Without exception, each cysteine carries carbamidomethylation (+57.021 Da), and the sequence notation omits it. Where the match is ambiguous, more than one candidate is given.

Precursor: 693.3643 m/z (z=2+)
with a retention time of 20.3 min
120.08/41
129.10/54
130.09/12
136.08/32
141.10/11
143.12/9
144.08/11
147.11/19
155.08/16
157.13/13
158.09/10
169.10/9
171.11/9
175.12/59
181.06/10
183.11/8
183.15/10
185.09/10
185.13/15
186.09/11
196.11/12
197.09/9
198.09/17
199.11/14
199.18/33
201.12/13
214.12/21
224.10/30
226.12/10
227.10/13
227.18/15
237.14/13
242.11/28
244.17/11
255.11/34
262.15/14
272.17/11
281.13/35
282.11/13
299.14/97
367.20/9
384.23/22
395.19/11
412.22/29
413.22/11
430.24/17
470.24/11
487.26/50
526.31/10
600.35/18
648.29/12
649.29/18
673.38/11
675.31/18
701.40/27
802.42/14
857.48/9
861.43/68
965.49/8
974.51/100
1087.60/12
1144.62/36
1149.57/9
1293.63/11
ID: [Delta:H(2)C(2)]-NTGIICTIGPASR (0.80)
Observed mass: 1384.714 Da
Peak annotations:
120.08/41 none
129.10/54 none
130.09/12 none
136.08/32 none
141.10/11 internal-PA-CO
143.12/9 internal-GI-CO
144.08/11 none
147.11/19 none
155.08/16 internal-GP
157.13/13 none
158.09/10 y1-NH3
169.10/9 internal-PA
171.11/9 internal-GI
175.12/59 y1
181.06/10 none
183.11/8 none
183.15/10 none
185.09/10 none
185.13/15 none
186.09/11 none
196.11/12 none
197.09/9 none
198.09/17 none
199.11/14 none
199.18/33 internal-II-CO
201.12/13 none
214.12/21 a2
224.10/30 b2-H2O
226.12/10 internal-GPA
227.10/13 none
227.18/15 internal-II
237.14/13 none
242.11/28 b2
244.17/11 none
255.11/34 none
262.15/14 y2
272.17/11 none
281.13/35 b3-H2O
282.11/13 b3-NH3
299.14/97 b3
367.20/9 none
384.23/22 a4
395.19/11 b4-NH3
412.22/29 b4
413.22/11 y4-NH3
430.24/17 y4
470.24/11 y5-NH3
487.26/50 y5
526.31/10 none
600.35/18 y6
648.29/12 none
649.29/18 none
673.38/11 none
675.31/18 none
701.40/27 y7
802.42/14 none
857.48/9 none
861.43/68 y8
965.49/8 none
974.51/100 y9
1087.60/12 y10
1144.62/36 y11
1149.57/9 none
1293.63/11 none

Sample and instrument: Material from Homo sapiens was analysed. Conditions of this sample: strain: Panc-1; material: pancreatic ductal adenocarcinoma cells; treatment: pull-down with bait Flag-PAI-1; extract: anti-Flag immunoprecipitate. Protease: trypsin. Measured on Q Exactive Plus (HCD).